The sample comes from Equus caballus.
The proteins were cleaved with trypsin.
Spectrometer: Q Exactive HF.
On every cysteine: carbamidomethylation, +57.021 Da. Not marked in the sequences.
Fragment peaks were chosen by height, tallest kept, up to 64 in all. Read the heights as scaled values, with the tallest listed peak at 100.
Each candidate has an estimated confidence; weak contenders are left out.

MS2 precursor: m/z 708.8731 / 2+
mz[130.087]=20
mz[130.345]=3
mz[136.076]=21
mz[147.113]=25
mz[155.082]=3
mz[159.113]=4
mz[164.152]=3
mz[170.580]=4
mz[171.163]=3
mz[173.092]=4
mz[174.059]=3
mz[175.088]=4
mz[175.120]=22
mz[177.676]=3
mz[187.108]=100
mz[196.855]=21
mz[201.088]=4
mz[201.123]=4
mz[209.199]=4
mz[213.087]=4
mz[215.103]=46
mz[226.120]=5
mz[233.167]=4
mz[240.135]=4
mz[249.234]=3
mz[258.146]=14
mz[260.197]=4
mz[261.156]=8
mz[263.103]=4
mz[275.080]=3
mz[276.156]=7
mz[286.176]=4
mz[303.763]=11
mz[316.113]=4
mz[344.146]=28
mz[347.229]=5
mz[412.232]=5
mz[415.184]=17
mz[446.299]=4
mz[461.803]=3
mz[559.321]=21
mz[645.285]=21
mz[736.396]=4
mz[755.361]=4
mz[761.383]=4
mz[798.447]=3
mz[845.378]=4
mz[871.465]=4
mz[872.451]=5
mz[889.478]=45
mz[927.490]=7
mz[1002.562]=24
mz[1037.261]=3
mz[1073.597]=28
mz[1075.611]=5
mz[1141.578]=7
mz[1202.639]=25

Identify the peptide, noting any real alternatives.
DVEALSQRLEEK
Match confidence: near certain, 99%

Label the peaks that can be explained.
y1-NH3: 130.087
y1: 147.113
int. EA-CO: 173.092
a2: 187.108
int. EA: 201.088
int. LS: 201.123
b2: 215.103
y2-H2O: 258.146
y2: 276.156
b3: 344.146
b4: 415.184
y7-H2O: 871.465
y7-NH3: 872.451
y7: 889.478
y8: 1002.562
y9: 1073.597
b10: 1141.578
y10: 1202.639

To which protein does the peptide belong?
Myosin-10 (MYH10, A0A9L0SC87), residues 1461 to 1472.

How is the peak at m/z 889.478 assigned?
That peak, m/z 889.478, is y7: the last 7 residues (SQRLEEK), charge 1+.